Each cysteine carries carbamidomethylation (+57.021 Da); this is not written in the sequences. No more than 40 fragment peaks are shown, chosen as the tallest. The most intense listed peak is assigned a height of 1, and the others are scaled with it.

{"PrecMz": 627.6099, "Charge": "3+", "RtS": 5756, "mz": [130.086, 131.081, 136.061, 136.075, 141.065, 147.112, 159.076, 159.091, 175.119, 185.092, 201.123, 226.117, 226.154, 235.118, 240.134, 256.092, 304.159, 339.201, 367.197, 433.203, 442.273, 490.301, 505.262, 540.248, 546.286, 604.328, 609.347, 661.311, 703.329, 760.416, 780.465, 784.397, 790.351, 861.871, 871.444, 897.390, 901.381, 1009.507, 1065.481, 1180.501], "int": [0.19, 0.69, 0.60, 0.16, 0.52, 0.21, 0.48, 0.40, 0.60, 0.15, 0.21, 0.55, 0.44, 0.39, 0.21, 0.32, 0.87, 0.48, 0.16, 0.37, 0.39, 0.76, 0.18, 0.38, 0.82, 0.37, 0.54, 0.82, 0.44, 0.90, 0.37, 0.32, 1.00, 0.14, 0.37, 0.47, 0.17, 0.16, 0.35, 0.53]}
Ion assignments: y1 +R (175.119), y2 +E (304.159), y3 +Q[Deamidated] (433.203), y4 +L (546.286), y5 +D (661.311), y6 +E (790.351), y8 +FQ (1065.481), y9 +D (1180.501), y11++ +PK (703.329), y14++ +DDS (861.871), b2 +GT (159.076), y7-NH3 (901.381), b2-H2O (141.065), b3-H2O (256.092), a2 (131.081), int. SP (185.092), int. PK (226.154)
Best match: GTDDSPKDFQEDLQ[Deamidated]ER
Est. probability: 0.99
Could also be: none
Mods: deamidation on Q14
Formula: C77H117N21O34
Error: +0.4 ppm
Intensity explained: 50%
Protein's organism: Macaca mulatta
Precursor neutral mass: 1879.808 Da

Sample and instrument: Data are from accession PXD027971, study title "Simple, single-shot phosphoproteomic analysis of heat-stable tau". Organisms in this study: Macaca mulatta and Rattus norvegicus. Conditions of this sample: material: dorsolateral prefrontal cortex; time: 19.5 years of age; age group: aged, low tau phosphorylation; extract: heat-stable fraction, TiO2 phosphopeptide enrichment. Proteins were proteolysed with trypsin. Acquired on Q Exactive.